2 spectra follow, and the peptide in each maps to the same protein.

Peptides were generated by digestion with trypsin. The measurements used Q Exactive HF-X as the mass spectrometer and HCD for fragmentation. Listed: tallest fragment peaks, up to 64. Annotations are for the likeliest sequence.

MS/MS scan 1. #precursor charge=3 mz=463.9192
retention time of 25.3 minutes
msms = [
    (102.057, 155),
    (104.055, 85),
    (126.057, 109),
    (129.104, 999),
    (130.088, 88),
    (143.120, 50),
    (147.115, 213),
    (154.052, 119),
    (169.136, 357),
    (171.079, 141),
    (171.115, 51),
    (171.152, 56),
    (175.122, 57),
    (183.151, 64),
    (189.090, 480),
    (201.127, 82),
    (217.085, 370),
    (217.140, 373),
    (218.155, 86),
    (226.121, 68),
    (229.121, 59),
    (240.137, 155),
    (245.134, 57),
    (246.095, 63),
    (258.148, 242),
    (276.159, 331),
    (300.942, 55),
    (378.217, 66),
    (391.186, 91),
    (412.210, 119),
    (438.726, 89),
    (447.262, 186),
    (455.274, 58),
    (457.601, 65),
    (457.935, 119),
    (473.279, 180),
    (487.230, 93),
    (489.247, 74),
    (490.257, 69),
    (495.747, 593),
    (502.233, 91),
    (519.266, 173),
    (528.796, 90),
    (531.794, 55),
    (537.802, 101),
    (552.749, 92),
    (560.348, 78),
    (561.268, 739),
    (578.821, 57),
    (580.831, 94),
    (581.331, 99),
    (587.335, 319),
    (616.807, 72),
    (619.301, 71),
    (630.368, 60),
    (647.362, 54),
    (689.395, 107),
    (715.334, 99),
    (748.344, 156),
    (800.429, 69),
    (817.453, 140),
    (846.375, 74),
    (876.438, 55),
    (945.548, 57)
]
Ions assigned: y1 147.115, y2 218.155, y4 447.262, y5 560.348, y6 689.395, y7 817.453, y8 945.548, y8^2 473.279, y9^2 537.802, y10^2 587.335, b2 217.085, y1-H2O 129.104, y1-NH3 130.088, y2-NH3 201.127, y7-NH3 800.429, y9-H2O^2 528.796, y10-NH3^2 578.821, a2 189.090, immonium E 102.057
Top hit: SEVEKQEITQAK
Estimated probability: 0.99

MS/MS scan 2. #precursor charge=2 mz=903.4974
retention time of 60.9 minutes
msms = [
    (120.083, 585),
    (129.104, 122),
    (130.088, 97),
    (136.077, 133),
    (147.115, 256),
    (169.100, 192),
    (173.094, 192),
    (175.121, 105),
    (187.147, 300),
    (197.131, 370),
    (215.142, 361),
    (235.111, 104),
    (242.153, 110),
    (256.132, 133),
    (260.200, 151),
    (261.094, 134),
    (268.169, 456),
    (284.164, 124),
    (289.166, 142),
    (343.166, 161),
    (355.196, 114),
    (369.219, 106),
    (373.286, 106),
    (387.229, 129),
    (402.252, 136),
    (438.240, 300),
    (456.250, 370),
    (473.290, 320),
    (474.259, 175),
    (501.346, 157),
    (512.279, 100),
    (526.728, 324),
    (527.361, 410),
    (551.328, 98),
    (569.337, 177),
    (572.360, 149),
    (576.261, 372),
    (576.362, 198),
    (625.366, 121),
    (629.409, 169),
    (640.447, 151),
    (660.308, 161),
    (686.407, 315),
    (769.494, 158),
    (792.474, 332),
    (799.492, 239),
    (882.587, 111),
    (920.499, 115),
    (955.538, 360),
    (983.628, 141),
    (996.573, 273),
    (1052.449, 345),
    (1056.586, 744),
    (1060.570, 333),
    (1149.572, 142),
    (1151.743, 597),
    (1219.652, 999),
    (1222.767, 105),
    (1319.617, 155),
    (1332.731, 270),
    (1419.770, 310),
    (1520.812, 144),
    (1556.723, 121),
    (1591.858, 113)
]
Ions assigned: y1 147.115, y2 260.200, y3 373.286, y4 501.346, y5 629.409, y6 792.474, y7 955.538, y8 1056.586, y9 1219.652, y10 1332.731, y11 1419.770, y12 1520.812, y13 1591.858, b2 215.142, b4 387.229, b5 474.259, y1-H2O 129.104, y1-NH3 130.088, b2-H2O 197.131, b3-H2O 268.169, b4-H2O 369.219, b5-H2O 456.250, b6-H2O 569.337, a2 187.147, internal TA 173.094, internal QL 242.153, immonium Y 136.077
Top hit: ITATSLYTYYQQLIK
Estimated probability: 0.99

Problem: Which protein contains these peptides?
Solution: Pitrilysin family protein (RAK27_06505, A0AAW9K1V1, Carnobacterium maltaromaticum).

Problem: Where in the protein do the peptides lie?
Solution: ITATSLYTYYQQLIK (180-194), SEVEKQEITQAK (242-253).

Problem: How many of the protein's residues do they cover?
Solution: The coverage comes to 27 of 418 residues, or 6%.